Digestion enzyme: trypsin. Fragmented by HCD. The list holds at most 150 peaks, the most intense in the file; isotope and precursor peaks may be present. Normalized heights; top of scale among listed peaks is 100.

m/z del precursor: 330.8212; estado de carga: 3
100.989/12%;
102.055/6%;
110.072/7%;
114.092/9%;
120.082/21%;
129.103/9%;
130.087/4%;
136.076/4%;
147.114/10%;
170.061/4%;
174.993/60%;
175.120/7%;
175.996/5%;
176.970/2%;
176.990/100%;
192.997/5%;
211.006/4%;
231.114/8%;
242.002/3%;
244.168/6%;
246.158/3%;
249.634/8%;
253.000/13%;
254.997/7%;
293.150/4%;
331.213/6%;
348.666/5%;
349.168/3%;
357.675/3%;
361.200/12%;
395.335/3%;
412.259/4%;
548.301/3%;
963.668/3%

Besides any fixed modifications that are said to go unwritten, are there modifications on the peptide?
Modifications to report: none.

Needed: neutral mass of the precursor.
Taking the proton mass 1.00728 off the m/z and then multiplying by 3 gives 989.442 Da.

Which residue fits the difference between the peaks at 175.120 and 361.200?
Observed 186.080, residue mass 186.079, matched to tryptophan (W).

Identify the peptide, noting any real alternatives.
EFESHWR
Confidence: 99%

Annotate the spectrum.
a1	102.055
Imm-H	110.072
Imm-F	120.082
y1	175.120
y3²⁺	249.634
y4²⁺	293.150
y5-H2O²⁺	348.666
y5-H2O²⁺ isotope	349.168
y5²⁺	357.675
y2	361.200

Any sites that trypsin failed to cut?
Missed cleavages: none.

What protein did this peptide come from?
Mitochondrial carrier protein LEU5 (LEU5, P38702), residues 128 to 134.

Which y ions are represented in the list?
y1, y2, y3, y4 and y5.